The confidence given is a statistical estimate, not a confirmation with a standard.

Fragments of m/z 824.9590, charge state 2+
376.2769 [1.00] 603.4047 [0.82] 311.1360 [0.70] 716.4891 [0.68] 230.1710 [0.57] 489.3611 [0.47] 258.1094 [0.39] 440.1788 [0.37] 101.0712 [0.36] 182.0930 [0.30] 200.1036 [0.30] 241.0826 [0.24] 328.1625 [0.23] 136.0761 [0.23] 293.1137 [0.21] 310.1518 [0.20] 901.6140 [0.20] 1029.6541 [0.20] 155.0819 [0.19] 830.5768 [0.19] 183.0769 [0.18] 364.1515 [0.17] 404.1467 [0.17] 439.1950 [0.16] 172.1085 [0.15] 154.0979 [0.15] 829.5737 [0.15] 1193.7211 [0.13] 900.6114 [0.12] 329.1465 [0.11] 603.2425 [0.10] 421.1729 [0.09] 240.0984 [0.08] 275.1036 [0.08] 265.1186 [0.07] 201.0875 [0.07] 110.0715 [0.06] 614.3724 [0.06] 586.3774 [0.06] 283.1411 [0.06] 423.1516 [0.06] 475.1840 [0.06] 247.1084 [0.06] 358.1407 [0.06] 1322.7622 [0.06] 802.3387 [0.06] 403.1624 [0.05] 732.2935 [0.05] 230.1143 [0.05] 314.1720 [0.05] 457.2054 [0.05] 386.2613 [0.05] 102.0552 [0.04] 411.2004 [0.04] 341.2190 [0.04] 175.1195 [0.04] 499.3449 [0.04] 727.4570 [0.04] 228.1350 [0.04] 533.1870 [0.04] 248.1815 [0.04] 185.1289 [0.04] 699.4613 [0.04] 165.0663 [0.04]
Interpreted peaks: 101.0712 a1, 102.0552 imm. E, 136.0761 imm. Y, 172.1085 a2, 182.0930 b2-H2O, 183.0769 b2-NH3, 185.1289 AL internal, 200.1036 b2, 201.0875 EA internal, 228.1350 LN internal, 230.1143 QE-CO internal, 230.1710 tag ion, 240.0984 QE-H2O internal, 258.1094 QE internal, 265.1186 EY-CO internal, 275.1036 EY-H2O internal, 293.1137 EY internal, 310.1518 b3-H2O, 311.1360 b3-NH3, 314.1720 EAL internal, 328.1625 b3, 329.1465 AQE internal, 341.2190 LLN internal, 364.1515 YEA internal, 376.2769 y1, 403.1624 QEY-H2O internal, 421.1729 QEY internal, 439.1950 b4-H2O, 440.1788 b4-NH3, 457.2054 b4, 489.3611 y2, 586.3774 y3-NH3, 603.2425 b5-NH3, 603.4047 y3, 699.4613 y4-NH3, 716.4891 y4, 802.3387 b7-H2O, 829.5737 y5, 900.6114 y6, 1029.6541 y7
Sequence: QAQEYEALLNIK(tmt)
Confidence: high
Mods: a TMT 6/10/11-plex tag on K12; Mass error: -0.0 ppm; Backbone bonds with an ion: 10 of 11; From protein: Keratin, type I cytoskeletal 18 (KRT18, P05783); Organism: Homo sapiens; Measured neutral mass: 1647.903 Da; Order not fixed by the main ion series: Q1-A2

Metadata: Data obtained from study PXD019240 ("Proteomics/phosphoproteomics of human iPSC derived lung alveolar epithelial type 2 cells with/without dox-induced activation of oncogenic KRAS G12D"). Species sampled: Homo sapiens. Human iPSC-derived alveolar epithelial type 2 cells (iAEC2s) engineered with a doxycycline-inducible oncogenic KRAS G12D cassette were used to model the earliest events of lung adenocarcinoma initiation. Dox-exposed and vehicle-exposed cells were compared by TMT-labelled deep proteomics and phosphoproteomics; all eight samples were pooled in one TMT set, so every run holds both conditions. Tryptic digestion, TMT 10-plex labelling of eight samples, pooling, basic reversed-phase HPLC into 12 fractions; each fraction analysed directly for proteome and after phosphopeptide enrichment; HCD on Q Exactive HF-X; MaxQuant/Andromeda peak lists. The proteins were cleaved with trypsin. The data come from Q Exactive HF-X. Where isotope peaks gave a fragment's charge, it was converted to its singly charged m/z.